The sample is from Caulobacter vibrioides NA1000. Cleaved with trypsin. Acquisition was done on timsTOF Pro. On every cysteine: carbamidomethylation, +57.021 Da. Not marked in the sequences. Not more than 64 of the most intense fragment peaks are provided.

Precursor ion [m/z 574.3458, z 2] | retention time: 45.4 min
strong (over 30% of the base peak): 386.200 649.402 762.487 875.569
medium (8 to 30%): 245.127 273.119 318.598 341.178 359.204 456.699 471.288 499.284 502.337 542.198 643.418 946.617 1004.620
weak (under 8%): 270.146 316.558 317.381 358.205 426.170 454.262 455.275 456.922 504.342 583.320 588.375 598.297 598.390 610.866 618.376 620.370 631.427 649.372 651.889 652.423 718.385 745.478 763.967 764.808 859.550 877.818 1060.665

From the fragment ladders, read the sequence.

The neutral mass calculated from the precursor m/z 574.3458 and charge 2+ is 1146.677 Da.

y ions in order from the C-terminus, measured from water plus a proton (19.018):
y 502.337: +483.319 = an unresolved gap
y 649.402: +147.065 = F
y 762.487: +113.085 = L/I
y 875.569: +113.082 = L/I
y 946.617: +71.048 = A
y 1060.665: +114.048 = possibly N, or G + G
From the last y ion up to MH+: 87.02 = S

b ions read from the N-terminal end; the starting point is a proton (1.007):
b 273.119: +272.112 = an unresolved gap
b 386.200: +113.081 = L/I
b 499.284: +113.084 = L/I

Sequence with mass gaps: S<114.048>ALLF<483.319>. L stands for leucine or isoleucine, which have the same mass.

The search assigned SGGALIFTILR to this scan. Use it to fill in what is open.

GG accounts for the 114.048 gap (calc. 114.043).
TILR accounts for the 483.319 gap (calc. 483.317).
Calculated mass 1146.676 Da; observed 1146.677 Da.

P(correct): 99%
Fragment assignments: {"y4": 502.337, "y5": 649.402, "y6": 762.487, "y7": 875.569, "y8": 946.617, "y10": 1060.665, "b4": 273.119, "b5": 386.200, "b6": 499.284, "a4": 245.127}